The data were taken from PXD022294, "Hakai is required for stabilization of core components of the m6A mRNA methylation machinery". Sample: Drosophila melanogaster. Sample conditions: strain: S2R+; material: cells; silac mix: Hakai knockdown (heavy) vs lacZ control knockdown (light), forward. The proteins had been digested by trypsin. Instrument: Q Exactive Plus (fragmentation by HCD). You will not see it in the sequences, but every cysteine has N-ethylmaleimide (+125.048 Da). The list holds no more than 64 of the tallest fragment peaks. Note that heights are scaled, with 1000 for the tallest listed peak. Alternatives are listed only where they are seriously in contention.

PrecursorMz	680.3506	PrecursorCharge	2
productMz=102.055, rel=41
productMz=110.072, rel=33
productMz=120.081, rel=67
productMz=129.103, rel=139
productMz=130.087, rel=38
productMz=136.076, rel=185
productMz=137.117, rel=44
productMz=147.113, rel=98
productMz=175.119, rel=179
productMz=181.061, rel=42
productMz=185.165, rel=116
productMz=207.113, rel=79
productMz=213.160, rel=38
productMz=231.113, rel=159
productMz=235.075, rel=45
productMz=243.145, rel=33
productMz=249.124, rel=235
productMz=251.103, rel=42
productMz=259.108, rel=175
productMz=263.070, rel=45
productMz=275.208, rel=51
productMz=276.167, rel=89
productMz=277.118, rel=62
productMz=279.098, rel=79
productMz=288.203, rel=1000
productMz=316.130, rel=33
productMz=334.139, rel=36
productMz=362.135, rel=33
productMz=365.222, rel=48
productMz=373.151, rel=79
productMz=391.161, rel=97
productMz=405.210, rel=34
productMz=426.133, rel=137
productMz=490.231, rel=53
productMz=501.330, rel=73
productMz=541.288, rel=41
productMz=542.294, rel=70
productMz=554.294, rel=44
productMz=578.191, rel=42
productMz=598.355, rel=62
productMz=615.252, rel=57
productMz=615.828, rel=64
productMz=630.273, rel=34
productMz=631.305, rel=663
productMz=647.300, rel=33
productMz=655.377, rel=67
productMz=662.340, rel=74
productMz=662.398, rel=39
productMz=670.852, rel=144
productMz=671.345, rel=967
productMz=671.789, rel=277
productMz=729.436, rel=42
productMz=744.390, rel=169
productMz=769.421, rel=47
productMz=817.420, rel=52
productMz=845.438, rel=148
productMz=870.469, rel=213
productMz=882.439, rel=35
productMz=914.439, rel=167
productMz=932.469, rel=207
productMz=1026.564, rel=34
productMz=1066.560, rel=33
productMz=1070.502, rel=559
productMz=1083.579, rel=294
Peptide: (+42.01)-SFGGVTNGPPEKK [80%]; or something unlisted [20%]
Ions assigned:
a1	102.055
imm. F	120.081
y1-H2O	129.103
y1-NH3	130.087
y1	147.113
a2	249.124
b2-H2O	259.108
y2	275.208
b2	277.118
b3-H2O	316.130
b3	334.139
b4-H2O	373.151
b4	391.161
b5	490.231
y11^2	542.294
y5	598.355
y12^2	615.828
y6	655.377
p-H2O^2	671.345
y7	769.421
y8	870.469
y10	1026.564
y11-NH3	1066.560
y11	1083.579